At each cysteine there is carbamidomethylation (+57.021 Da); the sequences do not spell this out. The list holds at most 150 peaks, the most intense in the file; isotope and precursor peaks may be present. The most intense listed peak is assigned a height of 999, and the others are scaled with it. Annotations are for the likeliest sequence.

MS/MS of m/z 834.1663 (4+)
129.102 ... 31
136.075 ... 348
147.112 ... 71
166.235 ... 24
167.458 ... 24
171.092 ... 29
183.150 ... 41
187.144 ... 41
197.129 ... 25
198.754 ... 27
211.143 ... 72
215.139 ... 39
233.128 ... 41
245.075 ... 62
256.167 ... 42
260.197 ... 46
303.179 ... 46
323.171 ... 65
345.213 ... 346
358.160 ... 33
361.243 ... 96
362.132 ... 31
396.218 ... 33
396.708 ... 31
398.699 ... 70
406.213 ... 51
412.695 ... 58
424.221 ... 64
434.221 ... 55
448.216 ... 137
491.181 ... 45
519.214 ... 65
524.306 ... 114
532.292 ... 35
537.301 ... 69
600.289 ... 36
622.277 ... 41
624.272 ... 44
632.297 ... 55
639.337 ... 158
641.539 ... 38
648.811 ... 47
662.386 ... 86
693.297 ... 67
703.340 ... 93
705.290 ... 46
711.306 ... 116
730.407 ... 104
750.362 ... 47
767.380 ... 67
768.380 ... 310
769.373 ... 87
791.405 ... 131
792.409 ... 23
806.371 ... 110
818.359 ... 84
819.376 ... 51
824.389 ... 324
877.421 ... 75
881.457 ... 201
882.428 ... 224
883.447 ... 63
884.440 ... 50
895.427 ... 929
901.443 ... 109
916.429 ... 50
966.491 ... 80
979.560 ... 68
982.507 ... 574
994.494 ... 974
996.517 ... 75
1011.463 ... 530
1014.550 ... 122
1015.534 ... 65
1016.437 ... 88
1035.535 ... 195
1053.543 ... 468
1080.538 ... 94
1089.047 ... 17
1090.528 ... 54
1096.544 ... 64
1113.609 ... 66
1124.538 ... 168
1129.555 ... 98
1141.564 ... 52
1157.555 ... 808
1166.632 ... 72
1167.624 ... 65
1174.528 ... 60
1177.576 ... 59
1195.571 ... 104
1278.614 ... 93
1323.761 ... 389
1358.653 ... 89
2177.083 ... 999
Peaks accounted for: 129.102 = y1-H2O | 136.075 = immonium Y | 147.112 = y1 | 187.144 = int TL-CO | 197.129 = int TL-H2O | 215.139 = int TL | 245.075 = int ED | 260.197 = y2 | 323.171 = int PPQ | 358.160 = int DEL | 361.243 = y3 | 412.695 = b9++ | 424.221 = int PPQT | 434.221 = b5-H2O | 448.216 = b10++ | 524.306 = y4 | 537.301 = int PPQTL | 624.272 = b7 | 639.337 = y5 | 693.297 = b8-H2O | 711.306 = b8 | 750.362 = y6-H2O | 768.380 = y6 | 806.371 = b9-H2O | 824.389 = b9 | 877.421 = b10-H2O | 881.457 = y7 | 895.427 = b10 | 982.507 = y8 | 994.494 = b11 | 1011.463 = b20-NH3++ | 1035.535 = y9-H2O | 1053.543 = y9 | 1080.538 = y19-NH3++ | 1089.047 = y19++ | 1129.555 = a12 | 1157.555 = b12 | 1166.632 = y10 | 2177.083 = y19
Best match: AGVHSGDSIAVYPPQTLTEDELATLEDYTIK
Chance of being right: 0.50
Could also be: AGVHSGDSIAVYPPQTLTEDEIATLEDYTIK (confidence 0.50)
The I/L forms fit the peaks equally well.
Precursor neutral mass: 3332.636 Da

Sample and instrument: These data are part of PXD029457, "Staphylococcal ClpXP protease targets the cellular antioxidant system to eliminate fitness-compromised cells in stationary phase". The sample analysed here came from Staphylococcus aureus. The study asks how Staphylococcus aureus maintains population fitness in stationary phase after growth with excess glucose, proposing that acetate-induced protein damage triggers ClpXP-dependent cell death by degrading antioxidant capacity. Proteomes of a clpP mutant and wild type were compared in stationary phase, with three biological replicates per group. Digestion of the proteins employed trypsin. Spectrometer: Orbitrap Fusion Lumos.